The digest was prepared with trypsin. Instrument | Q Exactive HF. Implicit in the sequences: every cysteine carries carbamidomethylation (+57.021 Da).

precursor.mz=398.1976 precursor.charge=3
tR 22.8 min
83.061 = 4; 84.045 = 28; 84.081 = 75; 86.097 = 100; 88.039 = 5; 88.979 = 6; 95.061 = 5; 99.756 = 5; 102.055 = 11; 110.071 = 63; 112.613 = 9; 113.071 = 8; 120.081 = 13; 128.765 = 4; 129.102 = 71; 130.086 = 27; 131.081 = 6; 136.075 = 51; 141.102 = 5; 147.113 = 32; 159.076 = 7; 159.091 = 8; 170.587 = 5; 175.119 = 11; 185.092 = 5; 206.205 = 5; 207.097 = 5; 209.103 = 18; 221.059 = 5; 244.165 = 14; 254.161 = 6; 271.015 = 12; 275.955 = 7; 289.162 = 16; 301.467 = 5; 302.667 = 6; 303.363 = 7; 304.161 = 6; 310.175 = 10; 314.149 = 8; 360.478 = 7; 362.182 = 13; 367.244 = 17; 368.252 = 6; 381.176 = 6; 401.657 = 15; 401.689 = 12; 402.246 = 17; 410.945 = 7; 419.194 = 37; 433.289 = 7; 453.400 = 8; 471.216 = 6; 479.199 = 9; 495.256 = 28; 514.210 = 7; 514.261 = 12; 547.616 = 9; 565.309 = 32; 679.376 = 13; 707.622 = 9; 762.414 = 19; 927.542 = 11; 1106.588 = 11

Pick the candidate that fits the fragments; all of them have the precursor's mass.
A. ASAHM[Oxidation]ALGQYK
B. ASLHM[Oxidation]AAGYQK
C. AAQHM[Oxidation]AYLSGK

A
Count the b and y ions that match: 6 for A, 4 for B and 1 for C.

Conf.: near certain, 98%
Labelled peaks:
ion	m/z
y1	147.113
y2	310.175
y4	495.256
y6	679.376
b2	159.076
b5	514.210
y1-H2O	129.102
y1-NH3	130.086
y7-CH4SO	762.414
a2	131.081
Q-NH3 immonium	84.045
K-NH3 immonium	84.081
L/I immonium	86.097
H immonium	110.071
Y immonium	136.075